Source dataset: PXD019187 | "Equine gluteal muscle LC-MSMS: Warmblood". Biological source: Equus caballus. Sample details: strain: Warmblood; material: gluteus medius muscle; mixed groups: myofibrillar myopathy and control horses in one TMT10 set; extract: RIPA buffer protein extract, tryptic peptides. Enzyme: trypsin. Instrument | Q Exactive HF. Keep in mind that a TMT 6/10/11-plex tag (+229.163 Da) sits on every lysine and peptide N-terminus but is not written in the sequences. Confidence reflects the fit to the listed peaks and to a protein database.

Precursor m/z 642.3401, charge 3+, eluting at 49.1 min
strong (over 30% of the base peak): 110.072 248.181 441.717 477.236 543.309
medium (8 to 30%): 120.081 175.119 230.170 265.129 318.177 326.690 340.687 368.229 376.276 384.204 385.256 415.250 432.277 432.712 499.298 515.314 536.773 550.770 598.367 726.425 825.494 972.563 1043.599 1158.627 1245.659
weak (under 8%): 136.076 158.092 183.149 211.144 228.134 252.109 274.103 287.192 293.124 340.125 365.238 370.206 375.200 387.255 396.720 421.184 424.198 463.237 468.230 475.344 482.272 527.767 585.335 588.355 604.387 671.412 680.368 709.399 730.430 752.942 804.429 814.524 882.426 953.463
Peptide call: GQQHSDAFVQVNPLR
ID confidence: 99%
Chemical formula: C81[13C]4H134N25[15N]O25
Precursor error: -6.9 ppm
Matched intensity: 77%
Order not fixed by the main ion series: P13-L14
Explained peaks: [(110.072, "imm(H)"), (441.717, "b6 2+"), (543.309, "b3"), (477.236, "b7 2+"), (230.170, "cleaved tag"), (726.425, "y6"), (825.494, "y7"), (415.250, "b2"), (175.119, "y1"), (432.712, "b6-H2O 2+"), (340.687, "b4 2+"), (598.367, "y5"), (972.563, "y8"), (368.229, "y3-NH3"), (515.314, "a3"), (385.256, "y3"), (1043.599, "y9"), (384.204, "b5 2+"), (1245.659, "y11"), (1158.627, "y10"), (120.081, "imm(F)"), (499.298, "y4"), (550.770, "b8 2+"), (318.177, "internal AFV"), (709.399, "y6-NH3"), (482.272, "y4-NH3"), (468.230, "b7-H2O 2+"), (183.149, "internal PL-CO"), (228.134, "internal VQ"), (882.426, "b6"), (287.192, "b1"), (680.368, "b4"), (375.200, "b5-H2O 2+"), (387.255, "a2"), (274.103, "internal SDA"), (340.125, "internal HSD"), (211.144, "internal PL"), (158.092, "y1-NH3"), (953.463, "b7")]